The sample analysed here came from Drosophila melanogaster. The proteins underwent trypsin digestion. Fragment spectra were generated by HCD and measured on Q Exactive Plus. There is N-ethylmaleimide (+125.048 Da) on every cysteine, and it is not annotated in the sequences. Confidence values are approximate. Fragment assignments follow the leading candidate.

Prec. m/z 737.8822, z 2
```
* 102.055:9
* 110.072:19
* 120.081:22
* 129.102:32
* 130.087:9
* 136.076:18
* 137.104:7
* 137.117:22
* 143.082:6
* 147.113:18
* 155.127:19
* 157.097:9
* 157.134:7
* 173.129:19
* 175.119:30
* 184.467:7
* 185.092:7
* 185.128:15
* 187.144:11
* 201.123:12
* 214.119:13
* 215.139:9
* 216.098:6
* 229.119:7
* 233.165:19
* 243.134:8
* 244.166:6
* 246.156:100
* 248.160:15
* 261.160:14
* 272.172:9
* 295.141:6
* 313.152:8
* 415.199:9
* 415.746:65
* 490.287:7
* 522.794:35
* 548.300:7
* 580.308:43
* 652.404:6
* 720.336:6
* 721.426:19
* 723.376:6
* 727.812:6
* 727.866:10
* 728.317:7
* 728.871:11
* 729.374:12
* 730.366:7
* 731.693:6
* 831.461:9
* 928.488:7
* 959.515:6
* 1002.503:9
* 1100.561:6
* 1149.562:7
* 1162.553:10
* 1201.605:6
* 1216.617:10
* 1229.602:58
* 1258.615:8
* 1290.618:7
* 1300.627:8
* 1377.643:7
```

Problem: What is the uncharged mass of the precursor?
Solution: Applying (m/z − 1.00728) × 2 yields 1473.750 Da.

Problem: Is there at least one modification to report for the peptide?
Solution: No, nothing to report.

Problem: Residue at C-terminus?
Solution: Arginine (R)

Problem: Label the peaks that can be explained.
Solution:
175.119: y1 +R
246.156: y2 +A
415.746: y7++
522.794: y9++ +VD
580.308: y10++ +D
201.123: b2 +SI
1100.561: b10
1229.602: b11 +E
928.488: y8-NH3
173.129: a2
1201.605: a11
728.871: prec-H2O++
229.119: int ID
102.055: imm E
729.374: prec-H2O++ M+1

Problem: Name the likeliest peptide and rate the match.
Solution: SIDDVDRSIVEAR
Estimated probability: 99%

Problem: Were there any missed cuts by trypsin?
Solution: Yes, 1: after R7.

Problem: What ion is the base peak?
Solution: Ion: y2. m/z: 246.156. Corresponds to the last 2 residues (AR), charge 1+.

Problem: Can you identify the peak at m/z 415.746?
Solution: At m/z 415.746: y7++, corresponding to the last 7 residues (RSIVEAR), charge 2+.